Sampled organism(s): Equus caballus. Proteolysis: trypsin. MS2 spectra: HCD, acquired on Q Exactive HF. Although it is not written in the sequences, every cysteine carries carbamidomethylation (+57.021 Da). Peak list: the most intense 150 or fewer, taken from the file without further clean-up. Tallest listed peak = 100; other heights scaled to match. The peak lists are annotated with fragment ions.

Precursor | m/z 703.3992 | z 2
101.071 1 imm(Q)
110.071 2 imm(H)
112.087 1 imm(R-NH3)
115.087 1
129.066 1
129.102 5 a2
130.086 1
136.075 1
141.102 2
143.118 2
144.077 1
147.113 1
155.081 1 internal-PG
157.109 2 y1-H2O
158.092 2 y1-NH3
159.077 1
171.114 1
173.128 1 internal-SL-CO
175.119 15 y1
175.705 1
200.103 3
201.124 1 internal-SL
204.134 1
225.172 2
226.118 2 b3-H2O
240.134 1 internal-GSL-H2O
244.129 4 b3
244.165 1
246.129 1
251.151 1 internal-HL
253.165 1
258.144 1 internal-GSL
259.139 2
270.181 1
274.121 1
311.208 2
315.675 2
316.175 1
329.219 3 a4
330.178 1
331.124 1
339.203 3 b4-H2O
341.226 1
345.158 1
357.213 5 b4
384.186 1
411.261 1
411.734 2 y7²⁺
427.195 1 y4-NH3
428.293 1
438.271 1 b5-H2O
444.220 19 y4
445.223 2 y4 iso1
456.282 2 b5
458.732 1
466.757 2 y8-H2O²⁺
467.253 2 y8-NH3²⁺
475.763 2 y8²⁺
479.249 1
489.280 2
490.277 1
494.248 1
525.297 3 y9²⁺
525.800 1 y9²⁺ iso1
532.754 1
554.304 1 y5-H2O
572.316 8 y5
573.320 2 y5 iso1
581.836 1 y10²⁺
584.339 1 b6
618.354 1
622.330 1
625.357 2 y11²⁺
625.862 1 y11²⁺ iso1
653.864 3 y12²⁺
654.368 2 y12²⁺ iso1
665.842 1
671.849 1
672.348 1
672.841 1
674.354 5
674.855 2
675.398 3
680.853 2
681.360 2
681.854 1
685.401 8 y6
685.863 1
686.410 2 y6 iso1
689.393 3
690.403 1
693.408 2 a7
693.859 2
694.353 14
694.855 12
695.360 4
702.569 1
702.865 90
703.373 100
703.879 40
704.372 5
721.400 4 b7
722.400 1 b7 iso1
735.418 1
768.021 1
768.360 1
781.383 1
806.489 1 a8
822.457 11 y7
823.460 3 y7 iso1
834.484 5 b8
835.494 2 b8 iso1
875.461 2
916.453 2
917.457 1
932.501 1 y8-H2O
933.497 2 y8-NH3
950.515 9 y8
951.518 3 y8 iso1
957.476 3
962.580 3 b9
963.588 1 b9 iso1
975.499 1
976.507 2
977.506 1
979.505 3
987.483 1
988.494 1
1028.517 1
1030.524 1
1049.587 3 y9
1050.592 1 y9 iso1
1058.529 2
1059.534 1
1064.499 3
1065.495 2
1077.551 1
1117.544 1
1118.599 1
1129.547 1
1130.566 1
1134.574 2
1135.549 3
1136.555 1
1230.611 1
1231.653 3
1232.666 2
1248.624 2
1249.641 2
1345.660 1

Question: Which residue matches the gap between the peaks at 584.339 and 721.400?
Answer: The gap is 137.061, which matches histidine (H), residue mass 137.059.

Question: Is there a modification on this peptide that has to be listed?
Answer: No modifications to list.

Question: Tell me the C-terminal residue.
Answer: Arginine, R.

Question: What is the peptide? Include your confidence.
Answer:
#1 VGSLVQHLKPGDR [99%]